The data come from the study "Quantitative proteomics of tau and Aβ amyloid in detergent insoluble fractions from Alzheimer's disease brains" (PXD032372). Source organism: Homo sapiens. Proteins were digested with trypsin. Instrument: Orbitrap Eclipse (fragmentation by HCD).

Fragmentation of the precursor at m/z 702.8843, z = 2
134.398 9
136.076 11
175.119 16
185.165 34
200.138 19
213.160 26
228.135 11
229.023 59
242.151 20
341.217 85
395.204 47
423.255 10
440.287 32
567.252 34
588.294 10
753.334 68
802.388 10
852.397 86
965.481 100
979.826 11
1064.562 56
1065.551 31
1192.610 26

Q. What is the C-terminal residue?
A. The residue is arginine (R).

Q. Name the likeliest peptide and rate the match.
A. {"VLQVIVWGDYGR": "99%"}

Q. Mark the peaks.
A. 136.076 is Imm-Y | 175.119 is y1 | 185.165 is a2 | 200.138 is internal QV-CO | 213.160 is b2 | 228.135 is internal QV | 242.151 is internal LQ | 341.217 is b3 | 395.204 is y3 | 423.255 is b4-NH3 | 440.287 is b4 | 567.252 is y5 | 588.294 is y10-NH3²⁺ | 753.334 is y6 | 852.397 is y7 | 965.481 is y8 | 1064.562 is y9 | 1192.610 is y10